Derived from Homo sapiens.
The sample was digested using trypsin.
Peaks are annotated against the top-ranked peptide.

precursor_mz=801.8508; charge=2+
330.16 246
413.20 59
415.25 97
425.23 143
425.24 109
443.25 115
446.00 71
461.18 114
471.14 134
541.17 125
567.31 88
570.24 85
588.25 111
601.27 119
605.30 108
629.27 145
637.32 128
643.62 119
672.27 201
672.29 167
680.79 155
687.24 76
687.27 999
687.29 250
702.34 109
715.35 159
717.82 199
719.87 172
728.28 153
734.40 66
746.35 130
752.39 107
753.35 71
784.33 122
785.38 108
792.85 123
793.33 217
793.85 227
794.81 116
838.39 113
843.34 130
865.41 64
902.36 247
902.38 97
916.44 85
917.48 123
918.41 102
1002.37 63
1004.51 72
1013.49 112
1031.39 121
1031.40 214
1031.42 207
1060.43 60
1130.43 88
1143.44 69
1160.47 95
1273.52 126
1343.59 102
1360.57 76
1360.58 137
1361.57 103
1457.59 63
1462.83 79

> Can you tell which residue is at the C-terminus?
It is lysine (K).

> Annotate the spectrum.
461.18 -> y3 +Y[Phospho]AK, 687.27 -> y5 +PE, 902.36 -> y7 +TN, 1031.40 -> y8 +E, 1160.47 -> y9 +E, 1273.52 -> y10 +L, 1360.57 -> y11 +S, 680.79 -> y11++, 330.16 -> b3 +LES, 443.25 -> b4 +L, 916.44 -> b8, 1013.49 -> b9 +P, 1143.44 -> y9-NH3, 672.27 -> y11-NH3++, 425.24 -> b4-H2O, 415.25 -> a4, 792.85 -> prec-H2O++, 793.33 -> prec-NH3++, 541.17 -> internal PEY[Phospho]A, 1361.57 -> y11 M+1

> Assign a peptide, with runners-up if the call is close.
1. LESLEETNPEY[Phospho]AK 0.99